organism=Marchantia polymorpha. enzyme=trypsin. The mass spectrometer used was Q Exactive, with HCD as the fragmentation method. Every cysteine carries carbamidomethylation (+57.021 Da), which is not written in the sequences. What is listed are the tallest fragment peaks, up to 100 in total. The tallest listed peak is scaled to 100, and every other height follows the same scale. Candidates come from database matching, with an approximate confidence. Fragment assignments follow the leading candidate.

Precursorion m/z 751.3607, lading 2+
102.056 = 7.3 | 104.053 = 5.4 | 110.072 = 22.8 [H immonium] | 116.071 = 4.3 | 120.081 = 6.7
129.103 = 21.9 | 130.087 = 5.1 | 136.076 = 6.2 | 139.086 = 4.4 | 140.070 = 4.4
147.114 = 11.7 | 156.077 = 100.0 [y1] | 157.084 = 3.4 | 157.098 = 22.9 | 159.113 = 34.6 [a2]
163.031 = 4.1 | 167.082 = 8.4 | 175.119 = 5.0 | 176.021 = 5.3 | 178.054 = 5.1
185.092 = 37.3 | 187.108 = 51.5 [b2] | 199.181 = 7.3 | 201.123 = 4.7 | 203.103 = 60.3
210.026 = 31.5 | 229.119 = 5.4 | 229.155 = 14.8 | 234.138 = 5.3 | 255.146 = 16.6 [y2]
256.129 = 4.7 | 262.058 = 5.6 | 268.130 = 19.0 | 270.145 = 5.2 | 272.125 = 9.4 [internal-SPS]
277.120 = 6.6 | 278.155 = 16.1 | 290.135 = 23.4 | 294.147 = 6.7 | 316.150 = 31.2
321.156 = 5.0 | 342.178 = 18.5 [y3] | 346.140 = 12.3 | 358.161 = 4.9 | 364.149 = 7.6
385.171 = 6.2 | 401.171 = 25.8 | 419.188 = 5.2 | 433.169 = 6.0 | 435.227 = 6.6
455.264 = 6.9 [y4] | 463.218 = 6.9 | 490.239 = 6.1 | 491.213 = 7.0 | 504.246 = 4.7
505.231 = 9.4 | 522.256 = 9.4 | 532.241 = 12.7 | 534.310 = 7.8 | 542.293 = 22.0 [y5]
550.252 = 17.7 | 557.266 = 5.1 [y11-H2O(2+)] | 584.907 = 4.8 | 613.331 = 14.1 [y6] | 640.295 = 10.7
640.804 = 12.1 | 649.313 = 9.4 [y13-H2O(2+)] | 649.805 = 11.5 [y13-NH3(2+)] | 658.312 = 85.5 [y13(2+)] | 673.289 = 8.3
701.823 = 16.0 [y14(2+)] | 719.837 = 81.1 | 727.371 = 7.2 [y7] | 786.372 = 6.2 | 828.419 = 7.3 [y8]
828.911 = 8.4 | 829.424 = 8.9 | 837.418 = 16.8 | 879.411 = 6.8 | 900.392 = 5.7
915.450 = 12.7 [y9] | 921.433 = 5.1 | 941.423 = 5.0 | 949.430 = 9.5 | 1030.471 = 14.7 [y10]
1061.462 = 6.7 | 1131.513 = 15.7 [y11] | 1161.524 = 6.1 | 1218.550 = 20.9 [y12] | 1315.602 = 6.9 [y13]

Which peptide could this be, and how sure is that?
VSPSTDSTNASLSVH (prob. 99%)

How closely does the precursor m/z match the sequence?
The calculated m/z is 751.3601, so the error is +0.8 ppm.